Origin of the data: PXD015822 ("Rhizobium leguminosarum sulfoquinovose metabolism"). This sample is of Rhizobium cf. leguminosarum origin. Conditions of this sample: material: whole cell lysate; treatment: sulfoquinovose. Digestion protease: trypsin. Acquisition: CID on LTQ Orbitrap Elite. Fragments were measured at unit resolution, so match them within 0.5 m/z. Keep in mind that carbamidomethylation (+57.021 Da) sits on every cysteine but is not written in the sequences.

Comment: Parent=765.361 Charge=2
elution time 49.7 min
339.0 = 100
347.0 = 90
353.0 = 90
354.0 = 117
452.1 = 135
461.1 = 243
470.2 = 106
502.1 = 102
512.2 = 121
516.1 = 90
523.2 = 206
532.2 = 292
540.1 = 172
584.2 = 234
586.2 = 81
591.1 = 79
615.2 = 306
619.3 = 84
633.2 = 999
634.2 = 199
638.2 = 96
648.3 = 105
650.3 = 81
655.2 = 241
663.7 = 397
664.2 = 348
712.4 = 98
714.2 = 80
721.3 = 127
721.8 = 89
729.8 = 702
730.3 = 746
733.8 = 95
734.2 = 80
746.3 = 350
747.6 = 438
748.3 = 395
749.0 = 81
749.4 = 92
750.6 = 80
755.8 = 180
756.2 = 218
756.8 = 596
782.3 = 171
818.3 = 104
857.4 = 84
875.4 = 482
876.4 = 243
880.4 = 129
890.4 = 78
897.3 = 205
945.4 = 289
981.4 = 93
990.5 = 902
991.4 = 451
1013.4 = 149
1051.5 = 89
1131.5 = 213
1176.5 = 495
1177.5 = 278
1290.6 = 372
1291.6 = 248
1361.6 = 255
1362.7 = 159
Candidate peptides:
* APANWDEITANAEK (confident, 99%)
Modifications: none | Elemental formula: C66H100N18O24 | Monoisotopic mass: 1528.7158 Da | Matched intensity: 59% | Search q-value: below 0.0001 | Neutral mass: 1528.707 Da
Fragment assignments: y3 at 347.0, b4 at 354.0, y4 at 461.1, a5 at 512.2, b5-NH3 at 523.2, y5 at 532.2, b5 at 540.1, y6 at 633.2, y6 iso1 at 634.2, b6-NH3 at 638.2, b6 at 655.2, y13 2+ at 730.3, y7 at 746.3, precursor-H2O 2+ at 756.8, y8-H2O at 857.4, y8 at 875.4, y8 iso1 at 876.4, b8-NH3 at 880.4, b8 at 897.3, b9-NH3 at 981.4, y9 at 990.5, y9 iso1 at 991.4, b10-H2O at 1051.5, y10 at 1176.5, y10 iso1 at 1177.5, y11 at 1290.6, y11 iso1 at 1291.6, y12 at 1361.6, y12 iso1 at 1362.7